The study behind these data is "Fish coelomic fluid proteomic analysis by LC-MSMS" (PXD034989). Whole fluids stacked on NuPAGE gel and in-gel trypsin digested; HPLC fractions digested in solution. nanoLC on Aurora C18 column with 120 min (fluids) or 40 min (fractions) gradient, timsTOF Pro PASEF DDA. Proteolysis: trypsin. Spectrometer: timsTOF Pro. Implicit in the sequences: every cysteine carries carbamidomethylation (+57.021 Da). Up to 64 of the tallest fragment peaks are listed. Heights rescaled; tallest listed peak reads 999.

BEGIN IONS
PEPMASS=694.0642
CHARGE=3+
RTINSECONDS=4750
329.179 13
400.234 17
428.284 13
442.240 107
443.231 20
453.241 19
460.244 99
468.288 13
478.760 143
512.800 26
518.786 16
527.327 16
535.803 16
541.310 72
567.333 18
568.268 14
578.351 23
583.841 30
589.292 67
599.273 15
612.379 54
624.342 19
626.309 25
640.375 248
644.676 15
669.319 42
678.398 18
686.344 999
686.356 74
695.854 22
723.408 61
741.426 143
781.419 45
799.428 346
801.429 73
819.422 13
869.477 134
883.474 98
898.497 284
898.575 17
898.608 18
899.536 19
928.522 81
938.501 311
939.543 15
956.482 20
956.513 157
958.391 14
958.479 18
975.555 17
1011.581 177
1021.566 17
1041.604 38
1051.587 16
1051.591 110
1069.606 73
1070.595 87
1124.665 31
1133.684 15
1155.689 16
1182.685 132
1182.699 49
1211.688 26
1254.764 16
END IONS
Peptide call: GRIDVVTQSLLVLPEGVER
Estimated confidence: 99%
Modifications: none
Chemical formula: C91H158N26O29
Monoisotopic mass: 2079.1688 Da
Intensity explained: 79%
Cleavages seen: 11 of 18
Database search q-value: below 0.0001
Observed mass: 2079.171 Da
Fragment ions: [(589.292, "y5"), (686.344, "y6"), (799.428, "y7"), (898.497, "y8"), (1011.581, "y9"), (1124.665, "y10"), (1211.688, "y11"), (442.240, "b4"), (541.310, "b5"), (640.375, "b6"), (741.426, "b7"), (869.477, "b8"), (956.513, "b9"), (478.760, "b9^2+"), (1069.606, "b10"), (1182.685, "b11"), (669.319, "y6-17"), (781.419, "y7-18"), (723.408, "b7-18"), (938.501, "b9-18"), (1051.591, "b10-18"), (612.379, "a6"), (928.522, "a9"), (1041.604, "a10"), (329.179, "internal-VTQ")]